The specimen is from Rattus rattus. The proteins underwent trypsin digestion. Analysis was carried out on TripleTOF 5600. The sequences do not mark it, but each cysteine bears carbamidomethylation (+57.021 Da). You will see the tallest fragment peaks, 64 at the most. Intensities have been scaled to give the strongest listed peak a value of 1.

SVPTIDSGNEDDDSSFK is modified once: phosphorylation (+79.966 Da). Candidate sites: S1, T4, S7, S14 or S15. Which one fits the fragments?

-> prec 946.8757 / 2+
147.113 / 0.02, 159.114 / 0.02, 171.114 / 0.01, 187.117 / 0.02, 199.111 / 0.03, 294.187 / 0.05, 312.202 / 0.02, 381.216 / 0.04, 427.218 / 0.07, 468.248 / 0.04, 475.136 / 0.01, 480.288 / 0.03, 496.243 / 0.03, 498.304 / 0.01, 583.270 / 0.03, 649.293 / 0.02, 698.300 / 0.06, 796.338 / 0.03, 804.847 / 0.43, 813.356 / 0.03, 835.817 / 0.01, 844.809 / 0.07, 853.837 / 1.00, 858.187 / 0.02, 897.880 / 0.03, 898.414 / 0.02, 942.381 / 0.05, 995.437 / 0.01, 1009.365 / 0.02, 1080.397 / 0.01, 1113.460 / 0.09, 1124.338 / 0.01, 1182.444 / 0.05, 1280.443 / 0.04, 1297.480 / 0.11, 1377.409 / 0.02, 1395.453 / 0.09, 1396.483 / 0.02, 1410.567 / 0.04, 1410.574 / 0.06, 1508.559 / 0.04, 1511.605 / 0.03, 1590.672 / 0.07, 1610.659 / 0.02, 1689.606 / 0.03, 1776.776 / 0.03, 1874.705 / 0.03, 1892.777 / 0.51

Modified at S7: SVPTIDS[+79.9663]GNEDDDSSFK. y11 at 1280.443, y12 at 1395.453 and y13 at 1508.559 can be explained by S7 but not by T4. When tested against y15^2 at 853.837, y12 at 1395.453 and y13 at 1508.559, the placement at S7 holds and the placement at S1 does not. Fits S7, not S14: y6 at 698.300, y8 at 942.381 and y10 at 1113.460.

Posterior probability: 99%
Peak assignments:
* 147.113 = y1
* 159.114 = a2
* 294.187 = y2
* 381.216 = y3
* 427.218 = PTID internal
* 468.248 = y4
* 475.136 = EDDD internal
* 480.288 = b5-H2O
* 498.304 = b5
* 583.270 = y5
* 698.300 = y6
* 804.847 = y15-H3PO4^2
* 844.809 = y15-H2O^2
* 853.837 = y15^2
* 897.880 = precursor-H3PO4^2
* 942.381 = y8
* 1113.460 = y10
* 1182.444 = y11-H3PO4
* 1280.443 = y11
* 1297.480 = y12-H3PO4
* 1395.453 = y12
* 1410.567 = y13-H3PO4
* 1508.559 = y13
* 1511.605 = y14-H3PO4
* 1689.606 = y15-NH3